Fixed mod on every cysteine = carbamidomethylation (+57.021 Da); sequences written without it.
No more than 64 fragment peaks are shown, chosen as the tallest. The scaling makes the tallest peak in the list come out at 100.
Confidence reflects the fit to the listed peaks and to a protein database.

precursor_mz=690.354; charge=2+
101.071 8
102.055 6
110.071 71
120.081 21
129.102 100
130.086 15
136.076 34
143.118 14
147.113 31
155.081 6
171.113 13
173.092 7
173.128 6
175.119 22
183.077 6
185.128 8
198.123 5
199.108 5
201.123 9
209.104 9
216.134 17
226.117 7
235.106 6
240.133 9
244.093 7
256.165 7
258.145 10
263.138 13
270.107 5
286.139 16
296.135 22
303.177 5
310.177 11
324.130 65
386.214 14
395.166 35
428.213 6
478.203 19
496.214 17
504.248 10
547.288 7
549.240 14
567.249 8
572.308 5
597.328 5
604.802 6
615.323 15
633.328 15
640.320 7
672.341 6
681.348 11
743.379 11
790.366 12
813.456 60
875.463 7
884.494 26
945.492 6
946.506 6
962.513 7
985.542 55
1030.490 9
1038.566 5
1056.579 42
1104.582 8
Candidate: [+27.9949]-SAHATAPVNIAGSR (prob. 0.35)
Observed mass: 1378.693 Da
Matched peaks: 175.119 -> y1 | 813.456 -> y8 | 884.494 -> y9 | 985.542 -> y10 | 1056.579 -> y11 | 597.328 -> y12++ | 324.130 -> b3 | 395.166 -> b4 | 496.214 -> b5 | 567.249 -> b6 | 1038.566 -> y11-H2O | 478.203 -> b5-H2O | 549.240 -> b6-H2O | 296.135 -> a3 | 681.348 -> prec-H2O++ | 155.081 -> int AT-H2O | 173.092 -> int AT | 185.128 -> int IA | 209.104 -> int AH | 110.071 -> Imm-H

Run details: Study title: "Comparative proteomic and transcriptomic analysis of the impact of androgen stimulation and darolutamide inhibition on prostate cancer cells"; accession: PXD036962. Species of origin: Homo sapiens. Recorded for this sample: strain: VCaP; material: prostate cancer cell line. The enzyme used for digestion was trypsin. Instrument = Q Exactive Plus; fragmentation = HCD.